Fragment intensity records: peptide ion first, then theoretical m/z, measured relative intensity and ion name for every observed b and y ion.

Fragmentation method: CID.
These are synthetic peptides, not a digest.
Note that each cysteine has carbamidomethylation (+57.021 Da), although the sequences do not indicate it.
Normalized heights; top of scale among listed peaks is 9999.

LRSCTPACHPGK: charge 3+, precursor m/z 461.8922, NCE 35
147.113:215 (y1)
151.097:15 (y3(2+))
179.116:17 (b3(2+))
204.134:170 (y2)
219.627:245 (y4(2+))
259.131:115 (b4(2+))
270.192:428 (b2)
299.642:341 (y5(2+))
301.187:3017 (y3)
309.655:951 (b5(2+))
335.160:69 (y6(2+))
357.224:228 (b3)
358.181:587 (b6(2+))
383.687:9999 (y7(2+))
393.700:681 (b7(2+))
434.211:859 (y8(2+))
438.246:811 (y4)
473.715:419 (b8(2+))
514.226:106 (y9(2+))
517.255:1003 (b4)
542.245:3252 (b9(2+))
557.742:407 (y10(2+))
590.771:414 (b10(2+))
598.277:2363 (y5)
618.303:4565 (b5)
619.282:1932 (b11(2+))
635.793:108 (y11(2+))
669.314:1143 (y6)
715.356:56 (b6)
766.366:5292 (y7)
786.393:248 (b7)
867.414:37 (y8)
946.423:429 (b8)

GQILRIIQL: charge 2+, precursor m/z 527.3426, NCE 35
186.087:437 (b2)
260.160:1362 (y2)
299.171:385 (b3)
373.245:458 (y3)
378.261:27 (y6(2+))
397.766:485 (b7(2+))
412.255:242 (b4)
434.803:207 (y7(2+))
461.795:9999 (b8(2+))
486.329:263 (y4)
498.832:348 (y8(2+))
568.357:345 (b5)
642.430:428 (y5)
681.441:697 (b6)
755.514:792 (y6)
794.525:4118 (b7)
868.598:548 (y7)
922.583:706 (b8)

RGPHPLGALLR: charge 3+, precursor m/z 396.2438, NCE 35
156.095:3 (b3(2+))
175.119:168 (y1)
201.147:18 (y3(2+))
214.130:39 (b2)
224.624:448 (b4(2+))
265.176:26 (y5(2+))
273.151:723 (b5(2+))
288.203:104 (y2)
311.183:231 (b3)
321.719:32 (y6(2+))
329.693:1583 (b6(2+))
358.204:427 (b7(2+))
370.245:9999 (y7(2+))
401.287:167 (y3)
438.774:21 (y8(2+))
448.242:6899 (b4)
450.264:319 (b9(2+))
472.324:234 (y4)
487.301:40 (y9(2+))
506.806:98 (b10(2+))
515.811:101 (y10(2+))
529.346:4814 (y5)
545.294:34 (b5)
642.430:718 (y6)
658.378:18 (b6)
715.400:8 (b7)
739.482:399 (y7)
786.437:20 (b8)
899.521:31 (b9)

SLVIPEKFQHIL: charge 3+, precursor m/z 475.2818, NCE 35
201.123:1089 (b2)
245.186:583 (y2)
300.192:690 (b3)
329.190:103 (y5(2+))
382.245:137 (y3)
384.237:165 (b7(2+))
393.237:698 (y6(2+))
413.276:402 (b4)
506.285:2697 (y8(2+))
510.303:264 (y4)
510.329:264 (b5)
562.827:1401 (y9(2+))
590.330:292 (b10(2+))
612.361:9999 (y10(2+))
639.371:745 (b6)
646.872:586 (b11(2+))
657.372:131 (y5)
767.466:24 (b7)
785.467:306 (y6)
914.509:37 (y7)
914.535:37 (b8)
1011.562:71 (y8)

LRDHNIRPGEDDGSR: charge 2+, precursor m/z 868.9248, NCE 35
270.192:351 (b2)
319.172:3379 (y3)
368.149:139 (y7(2+))
385.219:6069 (b3)
434.199:5786 (y4)
494.726:31 (y9(2+))
522.278:92 (b4)
549.226:1644 (y5)
551.268:75 (y10(2+))
636.321:559 (b5)
652.329:510 (b11(2+))
676.819:392 (y12(2+))
709.842:677 (b12(2+))
734.332:244 (y13(2+))
735.290:375 (y7)
738.353:218 (b13(2+))
812.383:185 (y14(2+))
832.343:1606 (y8)
905.506:845 (b7)
988.444:130 (y9)
1059.581:448 (b9)
1101.528:134 (y10)
1188.623:1660 (b10)
1215.571:67 (y11)
1303.650:9999 (b11)
1352.630:3855 (y12)
1418.677:2566 (b12)
1467.657:81 (y13)
1475.699:117 (b13)
1562.731:253 (b14)

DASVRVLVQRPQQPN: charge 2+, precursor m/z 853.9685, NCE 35
274.103:13 (b3)
358.172:80 (y3)
420.751:21 (b8(2+))
434.225:43 (y7(2+))
483.759:28 (y8(2+))
486.231:18 (y4)
529.273:437 (b5)
540.301:99 (y9(2+))
562.830:375 (b10(2+))
583.283:562 (y5)
611.357:164 (b11(2+))
628.341:202 (b6)
667.886:376 (y11(2+))
675.386:324 (b12(2+))
717.420:414 (y12(2+))
739.385:2387 (y6)
739.415:2387 (b13(2+))
741.425:526 (b7)
760.936:447 (y13(2+))
787.942:9999 (b14(2+))
796.455:9677 (y14(2+))
840.494:278 (b8)
867.443:104 (y7)
966.512:460 (y8)
968.552:503 (b9)
1079.596:859 (y9)
1124.653:548 (b10)
1178.664:537 (y10)
1334.765:15 (y11)
1349.765:15 (b12)
1433.833:33 (y12)

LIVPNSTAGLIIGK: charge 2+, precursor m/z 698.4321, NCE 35
204.134:95 (y2)
227.175:1588 (b2)
317.218:286 (y3)
326.244:1472 (b3)
423.297:34 (b4)
430.266:346 (y9(2+))
430.302:346 (y4)
487.287:9 (y10(2+))
535.814:9667 (y11(2+))
537.340:153 (b5)
543.386:65 (y5)
585.348:5576 (y12(2+))
600.408:278 (y6)
624.372:132 (b6)
671.445:253 (y7)
725.419:67 (b7)
772.493:232 (y8)
796.456:108 (b8)
853.478:63 (b9)
859.525:262 (y9)
966.562:255 (b10)
973.568:219 (y10)
1070.620:9999 (y11)
1079.646:337 (b11)
1169.689:1221 (y12)
1192.730:371 (b12)
1249.751:39 (b13)
1282.773:8 (y13)